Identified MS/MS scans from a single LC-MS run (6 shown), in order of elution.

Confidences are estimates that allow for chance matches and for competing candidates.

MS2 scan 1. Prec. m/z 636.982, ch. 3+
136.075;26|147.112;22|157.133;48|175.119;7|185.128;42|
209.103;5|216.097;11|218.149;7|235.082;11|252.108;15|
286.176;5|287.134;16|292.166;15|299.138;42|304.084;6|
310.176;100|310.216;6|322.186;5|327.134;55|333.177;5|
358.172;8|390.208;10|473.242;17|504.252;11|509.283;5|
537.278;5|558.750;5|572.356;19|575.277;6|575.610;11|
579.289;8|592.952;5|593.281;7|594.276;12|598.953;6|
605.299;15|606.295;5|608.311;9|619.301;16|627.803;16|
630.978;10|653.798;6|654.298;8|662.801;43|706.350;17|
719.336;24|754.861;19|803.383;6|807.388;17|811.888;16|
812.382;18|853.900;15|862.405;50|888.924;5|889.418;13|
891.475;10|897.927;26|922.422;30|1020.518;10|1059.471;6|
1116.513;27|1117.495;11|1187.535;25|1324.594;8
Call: LATNALHAGHDTTTNGGTR at M+1 99%
What each peak is:
136.075;26 unknown|147.112;22 unknown|157.133;48 a2|175.119;7 y1|185.128;42 b2|
209.103;5 internal HA|216.097;11 internal TN|218.149;7 unknown|235.082;11 unknown|252.108;15 unknown|
286.176;5 b3|287.134;16 internal ATN|292.166;15 unknown|299.138;42 unknown|304.084;6 unknown|
310.176;100 unknown|310.216;6 unknown|322.186;5 internal ALH|327.134;55 unknown|333.177;5 unknown|
358.172;8 internal ATNA|390.208;10 y4|473.242;17 unknown|504.252;11 y5|509.283;5 unknown|
537.278;5 unknown|558.750;5 y11^2|572.356;19 unknown|575.277;6 y17^3|575.610;11 y17^3 M+1|
579.289;8 unknown|592.952;5 unknown|593.281;7 b12-NH3^2|594.276;12 y12^2|598.953;6 y18^3|
605.299;15 y6|606.295;5 unknown|608.311;9 unknown|619.301;16 unknown|627.803;16 unknown|
630.978;10 prec-NH3^3|653.798;6 y13-H2O^2|654.298;8 y13-NH3^2|662.801;43 y13^2|706.350;17 y7|
719.336;24 y14^2|754.861;19 y15^2|803.383;6 unknown|807.388;17 y8|811.888;16 y16^2|
812.382;18 y16^2 M+1|853.900;15 y17-NH3^2|862.405;50 y17^2|888.924;5 y18-H2O^2|889.418;13 y18-NH3^2|
891.475;10 unknown|897.927;26 y18^2|922.422;30 y9|1020.518;10 unknown|1059.471;6 y10|
1116.513;27 y11|1117.495;11 unknown|1187.535;25 y12|1324.594;8 y13

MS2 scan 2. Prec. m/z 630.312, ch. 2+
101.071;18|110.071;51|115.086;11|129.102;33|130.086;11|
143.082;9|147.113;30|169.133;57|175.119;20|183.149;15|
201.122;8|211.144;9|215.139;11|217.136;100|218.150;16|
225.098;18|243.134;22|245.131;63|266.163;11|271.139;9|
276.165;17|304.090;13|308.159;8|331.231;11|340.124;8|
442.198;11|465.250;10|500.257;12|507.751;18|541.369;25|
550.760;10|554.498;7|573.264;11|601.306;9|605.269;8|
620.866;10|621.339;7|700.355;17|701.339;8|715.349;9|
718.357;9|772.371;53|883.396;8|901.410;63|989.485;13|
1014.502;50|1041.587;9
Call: LMIEGNTSHTR at M+1 99%
What each peak is:
101.071;18 unknown|110.071;51 imm(H)|115.086;11 unknown|129.102;33 unknown|130.086;11 unknown|
143.082;9 unknown|147.113;30 unknown|169.133;57 unknown|175.119;20 y1|183.149;15 unknown|
201.122;8 unknown|211.144;9 unknown|215.139;11 internal IE-CO|217.136;100 a2|218.150;16 unknown|
225.098;18 internal SH|243.134;22 internal IE|245.131;63 b2|266.163;11 unknown|271.139;9 unknown|
276.165;17 y2|304.090;13 unknown|308.159;8 unknown|331.231;11 unknown|340.124;8 unknown|
442.198;11 y8-H2O^2|465.250;10 unknown|500.257;12 y4|507.751;18 y9^2|541.369;25 unknown|
550.760;10 unknown|554.498;7 unknown|573.264;11 y10^2|601.306;9 y5|605.269;8 unknown|
620.866;10 unknown|621.339;7 unknown|700.355;17 unknown|701.339;8 unknown|715.349;9 y6|
718.357;9 unknown|772.371;53 y7|883.396;8 y8-H2O|901.410;63 y8|989.485;13 unknown|
1014.502;50 y9|1041.587;9 unknown

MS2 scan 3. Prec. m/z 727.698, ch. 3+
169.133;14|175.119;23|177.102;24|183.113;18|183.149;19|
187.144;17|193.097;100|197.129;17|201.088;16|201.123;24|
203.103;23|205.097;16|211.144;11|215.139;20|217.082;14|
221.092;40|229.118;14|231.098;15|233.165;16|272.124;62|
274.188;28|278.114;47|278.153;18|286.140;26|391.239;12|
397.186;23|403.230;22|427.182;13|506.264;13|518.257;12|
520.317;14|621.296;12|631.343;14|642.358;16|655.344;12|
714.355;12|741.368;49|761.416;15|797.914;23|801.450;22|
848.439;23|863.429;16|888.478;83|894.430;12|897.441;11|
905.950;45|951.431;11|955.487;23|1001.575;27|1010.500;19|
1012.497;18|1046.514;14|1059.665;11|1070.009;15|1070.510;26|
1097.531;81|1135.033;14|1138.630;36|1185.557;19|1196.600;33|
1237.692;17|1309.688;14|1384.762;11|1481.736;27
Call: AAEVDTLGDLVSFNKN[Deamidated]DLMK 95%
What each peak is:
169.133;14 unknown|175.119;23 unknown|177.102;24 unknown|183.113;18 unknown|183.149;19 unknown|
187.144;17 unknown|193.097;100 unknown|197.129;17 unknown|201.088;16 unknown|201.123;24 unknown|
203.103;23 unknown|205.097;16 unknown|211.144;11 unknown|215.139;20 unknown|217.082;14 unknown|
221.092;40 unknown|229.118;14 unknown|231.098;15 unknown|233.165;16 unknown|272.124;62 b3|
274.188;28 unknown|278.114;47 unknown|278.153;18 y2|286.140;26 internal LGD|391.239;12 y3|
397.186;23 unknown|403.230;22 unknown|427.182;13 unknown|506.264;13 y4|518.257;12 unknown|
520.317;14 unknown|621.296;12 y5|631.343;14 unknown|642.358;16 unknown|655.344;12 y11^2|
714.355;12 unknown|741.368;49 y13^2|761.416;15 unknown|797.914;23 y14^2|801.450;22 unknown|
848.439;23 y15^2|863.429;16 y7|888.478;83 unknown|894.430;12 unknown|897.441;11 y16-NH3^2|
905.950;45 y16^2|951.431;11 unknown|955.487;23 y17^2|1001.575;27 unknown|1010.500;19 y8|
1012.497;18 unknown|1046.514;14 y19-H2O^2|1059.665;11 unknown|1070.009;15 unknown|1070.510;26 unknown|
1097.531;81 y9|1135.033;14 unknown|1138.630;36 unknown|1185.557;19 unknown|1196.600;33 y10|
1237.692;17 unknown|1309.688;14 y11|1384.762;11 unknown|1481.736;27 y13

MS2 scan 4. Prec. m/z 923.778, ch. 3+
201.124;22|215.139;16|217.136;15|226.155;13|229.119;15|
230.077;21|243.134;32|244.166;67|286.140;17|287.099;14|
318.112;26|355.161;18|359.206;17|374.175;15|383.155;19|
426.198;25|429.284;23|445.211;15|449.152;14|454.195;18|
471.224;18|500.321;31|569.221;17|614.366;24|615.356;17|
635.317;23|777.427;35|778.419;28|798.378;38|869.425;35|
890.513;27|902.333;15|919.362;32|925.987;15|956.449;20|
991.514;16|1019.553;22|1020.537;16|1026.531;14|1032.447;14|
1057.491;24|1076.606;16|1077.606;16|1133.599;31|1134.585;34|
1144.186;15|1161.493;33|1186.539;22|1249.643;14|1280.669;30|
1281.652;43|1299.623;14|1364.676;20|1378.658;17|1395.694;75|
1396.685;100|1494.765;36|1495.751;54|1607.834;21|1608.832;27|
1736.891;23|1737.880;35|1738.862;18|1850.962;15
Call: LGDNADMAMIELVDFN[Deamidated]ELYNAGKPK 85%; else LGDNADMAMIELVDFNELYNAGKPK at M+1 5%
Either deamidation, or the instrument picked a heavier isotope.
What each peak is, taking the likeliest candidate:
201.124;22 unknown|215.139;16 internal IE-CO|217.136;15 unknown|226.155;13 y2-H2O|229.119;15 unknown|
230.077;21 internal DN|243.134;32 internal IE|244.166;67 y2|286.140;17 b3|287.099;14 internal GDN|
318.112;26 internal ADM|355.161;18 unknown|359.206;17 unknown|374.175;15 internal MIE|383.155;19 b4-NH3|
426.198;25 unknown|429.284;23 y4|445.211;15 internal AMIE|449.152;14 internal DMAM|454.195;18 b5-NH3|
471.224;18 b5|500.321;31 y5|569.221;17 b6-NH3|614.366;24 y6|615.356;17 unknown|
635.317;23 unknown|777.427;35 y7|778.419;28 unknown|798.378;38 unknown|869.425;35 unknown|
890.513;27 y8|902.333;15 b9-NH3|919.362;32 b9|925.987;15 y16^2|956.449;20 unknown|
991.514;16 y17^2|1019.553;22 y9|1020.537;16 unknown|1026.531;14 unknown|1032.447;14 b10|
1057.491;24 unknown|1076.606;16 unknown|1077.606;16 unknown|1133.599;31 unknown|1134.585;34 y10|
1144.186;15 unknown|1161.493;33 b11|1186.539;22 unknown|1249.643;14 unknown|1280.669;30 unknown|
1281.652;43 y11|1299.623;14 unknown|1364.676;20 unknown|1378.658;17 y12-H2O|1395.694;75 unknown|
1396.685;100 y12|1494.765;36 unknown|1495.751;54 y13|1607.834;21 unknown|1608.832;27 y14|
1736.891;23 unknown|1737.880;35 y15|1738.862;18 unknown|1850.962;15 y16

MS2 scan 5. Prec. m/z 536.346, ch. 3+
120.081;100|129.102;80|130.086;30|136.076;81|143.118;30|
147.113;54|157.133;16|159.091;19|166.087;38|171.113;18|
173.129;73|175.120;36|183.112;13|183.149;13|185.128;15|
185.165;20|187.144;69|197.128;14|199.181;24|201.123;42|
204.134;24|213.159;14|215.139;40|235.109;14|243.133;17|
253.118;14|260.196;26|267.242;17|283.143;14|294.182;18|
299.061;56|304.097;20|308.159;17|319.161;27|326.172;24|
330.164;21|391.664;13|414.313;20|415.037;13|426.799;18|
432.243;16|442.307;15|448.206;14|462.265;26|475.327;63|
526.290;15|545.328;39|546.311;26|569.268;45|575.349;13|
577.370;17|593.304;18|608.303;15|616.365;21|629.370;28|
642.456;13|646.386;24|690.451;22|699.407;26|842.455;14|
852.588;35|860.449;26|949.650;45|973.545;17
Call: SIEITIPPLGIVIIK at M+1 99%
What each peak is:
120.081;100 unknown|129.102;80 y1-H2O|130.086;30 y1-NH3|136.076;81 unknown|143.118;30 unknown|
147.113;54 y1|157.133;16 unknown|159.091;19 unknown|166.087;38 unknown|171.113;18 unknown|
173.129;73 a2|175.120;36 unknown|183.112;13 b2-H2O|183.149;13 unknown|185.128;15 unknown|
185.165;20 unknown|187.144;69 y3^2|197.128;14 unknown|199.181;24 unknown|201.123;42 b2|
204.134;24 unknown|213.159;14 unknown|215.139;40 unknown|235.109;14 unknown|243.133;17 unknown|
253.118;14 unknown|260.196;26 y2|267.242;17 unknown|283.143;14 unknown|294.182;18 unknown|
299.061;56 unknown|304.097;20 unknown|308.159;17 unknown|319.161;27 unknown|326.172;24 unknown|
330.164;21 b3|391.664;13 unknown|414.313;20 unknown|415.037;13 unknown|426.799;18 y8^2|
432.243;16 unknown|442.307;15 unknown|448.206;14 unknown|462.265;26 unknown|475.327;63 y9^2|
526.290;15 b5-H2O|545.328;39 unknown|546.311;26 unknown|569.268;45 unknown|575.349;13 unknown|
577.370;17 internal PPLGIV|593.304;18 unknown|608.303;15 unknown|616.365;21 unknown|629.370;28 unknown|
642.456;13 y6|646.386;24 unknown|690.451;22 unknown|699.407;26 unknown|842.455;14 unknown|
852.588;35 y8|860.449;26 unknown|949.650;45 y9|973.545;17 unknown

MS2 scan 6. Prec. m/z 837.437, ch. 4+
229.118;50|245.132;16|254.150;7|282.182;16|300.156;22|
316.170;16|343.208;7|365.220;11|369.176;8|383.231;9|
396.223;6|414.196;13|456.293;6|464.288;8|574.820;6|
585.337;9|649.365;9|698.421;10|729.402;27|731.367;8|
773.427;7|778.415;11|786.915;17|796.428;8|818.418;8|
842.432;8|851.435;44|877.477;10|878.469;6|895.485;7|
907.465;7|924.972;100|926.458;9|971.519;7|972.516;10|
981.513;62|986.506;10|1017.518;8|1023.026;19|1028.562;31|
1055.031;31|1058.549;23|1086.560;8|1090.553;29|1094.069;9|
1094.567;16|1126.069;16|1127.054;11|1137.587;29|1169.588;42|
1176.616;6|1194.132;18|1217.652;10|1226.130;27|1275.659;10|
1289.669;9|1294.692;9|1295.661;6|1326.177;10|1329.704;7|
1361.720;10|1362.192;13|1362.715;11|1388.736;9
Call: DIANPLATVLSAAM[Oxidation]LFEDLELVTEAEEIRR at M+1 99%
What each peak is:
229.118;50 b2|245.132;16 unknown|254.150;7 unknown|282.182;16 internal PLA|300.156;22 b3|
316.170;16 unknown|343.208;7 unknown|365.220;11 unknown|369.176;8 unknown|383.231;9 internal PLAT|
396.223;6 internal IANP|414.196;13 b4|456.293;6 unknown|464.288;8 unknown|574.820;6 unknown|
585.337;9 unknown|649.365;9 unknown|698.421;10 unknown|729.402;27 y12^2|731.367;8 unknown|
773.427;7 y6|778.415;11 b8-H2O|786.915;17 y13^2|796.428;8 b8|818.418;8 unknown|
842.432;8 y14-H2O^2|851.435;44 y14^2|877.477;10 b9-H2O|878.469;6 b9-NH3|895.485;7 b9|
907.465;7 unknown|924.972;100 y15^2|926.458;9 unknown|971.519;7 unknown|972.516;10 y16-H2O^2|
981.513;62 y16^2|986.506;10 unknown|1017.518;8 unknown|1023.026;19 y17-CH4SO^2|1028.562;31 unknown|
1055.031;31 y17^2|1058.549;23 y18-CH4SO^2|1086.560;8 unknown|1090.553;29 y18^2|1094.069;9 y19-CH4SO^2|
1094.567;16 y19-CH4SO^2 M+1|1126.069;16 y19^2|1127.054;11 unknown|1137.587;29 y20-CH4SO^2|1169.588;42 y20^2|
1176.616;6 unknown|1194.132;18 y21-CH4SO^2|1217.652;10 unknown|1226.130;27 y21^2|1275.659;10 y22^2|
1289.669;9 unknown|1294.692;9 unknown|1295.661;6 unknown|1326.177;10 y23^2|1329.704;7 unknown|
1361.720;10 unknown|1362.192;13 unknown|1362.715;11 unknown|1388.736;9 unknown

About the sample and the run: The sample material stems from Maribacter sp. MAR_2009_72. Conditions of this sample: strain: MAR_2009_72 (DSM 29384); material: cells; medium: HaHa_100V with 0.3 g/L casamino acids; treatment: galactose; dose: 2 g/L; time: harvest at OD600 0.25. Enzyme: trypsin. The instrument was Q Exactive HF, and the fragmentation method was HCD.